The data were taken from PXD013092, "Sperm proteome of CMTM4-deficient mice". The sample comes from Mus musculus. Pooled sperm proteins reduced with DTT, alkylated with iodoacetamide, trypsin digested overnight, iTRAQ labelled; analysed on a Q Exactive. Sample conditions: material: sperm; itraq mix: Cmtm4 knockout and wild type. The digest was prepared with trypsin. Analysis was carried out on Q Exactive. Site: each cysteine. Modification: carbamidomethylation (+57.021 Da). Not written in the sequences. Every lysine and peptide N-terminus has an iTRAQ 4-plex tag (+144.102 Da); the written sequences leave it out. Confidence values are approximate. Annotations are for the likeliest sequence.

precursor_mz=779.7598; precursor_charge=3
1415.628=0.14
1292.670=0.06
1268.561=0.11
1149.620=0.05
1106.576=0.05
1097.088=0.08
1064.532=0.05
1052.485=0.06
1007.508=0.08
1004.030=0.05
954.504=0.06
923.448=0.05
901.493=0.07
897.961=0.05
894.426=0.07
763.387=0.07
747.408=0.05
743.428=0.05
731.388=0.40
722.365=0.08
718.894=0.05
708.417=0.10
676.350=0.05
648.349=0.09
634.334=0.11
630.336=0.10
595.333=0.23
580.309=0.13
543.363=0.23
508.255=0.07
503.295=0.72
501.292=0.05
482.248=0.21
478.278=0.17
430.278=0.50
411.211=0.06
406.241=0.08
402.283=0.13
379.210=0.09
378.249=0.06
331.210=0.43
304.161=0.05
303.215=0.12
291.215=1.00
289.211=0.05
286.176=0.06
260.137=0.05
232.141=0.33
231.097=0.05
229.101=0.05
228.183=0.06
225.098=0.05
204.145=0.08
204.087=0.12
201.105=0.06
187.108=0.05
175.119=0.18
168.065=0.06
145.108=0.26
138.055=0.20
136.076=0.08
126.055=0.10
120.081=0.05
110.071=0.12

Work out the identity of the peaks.
291.215 [y1]; 406.241 [y2]; 503.295 [y3]; 634.334 [y4]; 731.388 [y5]; 901.493 [y7]; 897.961 [y15(2+)]; 954.504 [y16(2+)]; 1004.030 [y17(2+)]; 232.141 [b1]; 331.210 [b2]; 430.278 [b3]; 543.363 [b4]; 718.894 [b12(2+)]; 747.408 [b13(2+)]; 743.428 [b6-H2O]; 204.145 [a1]; 303.215 [a2]; 402.283 [a3]; 201.105 [internal-PM-CO]; 225.098 [internal-SH]; 229.101 [internal-PM]; 110.071 [immonium H]; 145.108 [intact tag]

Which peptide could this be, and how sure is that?
SVVLMSHLGRPDGIPMPDK - very strong

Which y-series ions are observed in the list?
y1, y2, y3, y4, y5, y7, y15, y16 and y17.

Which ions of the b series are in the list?
b1, b2, b3, b4, b12 and b13.

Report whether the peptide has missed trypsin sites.
It has none.